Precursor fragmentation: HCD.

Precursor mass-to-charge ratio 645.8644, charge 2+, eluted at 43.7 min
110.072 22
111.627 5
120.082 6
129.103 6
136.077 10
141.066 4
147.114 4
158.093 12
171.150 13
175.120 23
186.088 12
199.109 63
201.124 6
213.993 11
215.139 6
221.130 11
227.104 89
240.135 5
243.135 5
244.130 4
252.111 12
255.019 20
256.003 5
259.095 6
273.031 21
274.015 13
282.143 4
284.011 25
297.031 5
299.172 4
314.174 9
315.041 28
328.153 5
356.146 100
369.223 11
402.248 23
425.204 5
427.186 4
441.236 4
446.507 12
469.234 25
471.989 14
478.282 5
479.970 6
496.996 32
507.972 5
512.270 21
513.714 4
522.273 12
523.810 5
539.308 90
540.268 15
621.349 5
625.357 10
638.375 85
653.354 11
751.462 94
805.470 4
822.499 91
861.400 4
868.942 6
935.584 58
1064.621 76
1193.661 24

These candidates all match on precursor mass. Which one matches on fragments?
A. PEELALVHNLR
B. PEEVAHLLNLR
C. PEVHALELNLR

A, i.e. PEELALVHNLR. How many b and y ions match? 14 for A, 7 for B and 5 for C.

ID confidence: 99%
Peak labels:
- y1, 175.120
- y3, 402.248
- y4, 539.308
- y5, 638.375
- y6, 751.462
- y7, 822.499
- y8, 935.584
- y9, 1064.621
- y10, 1193.661
- b2, 227.104
- b3, 356.146
- b4, 469.234
- b5, 540.268
- b6, 653.354
- y1-NH3, 158.093
- y5-NH3, 621.349
- y7-NH3, 805.470
- y9-H2O 2+, 523.810
- a2, 199.109
- a3, 328.153
- a4, 441.236
- a6, 625.357
- internal EL-CO, 215.139
- internal EL, 243.135
- internal HN, 252.111
- internal EE, 259.095
- internal ELA, 314.174
- Imm-H, 110.072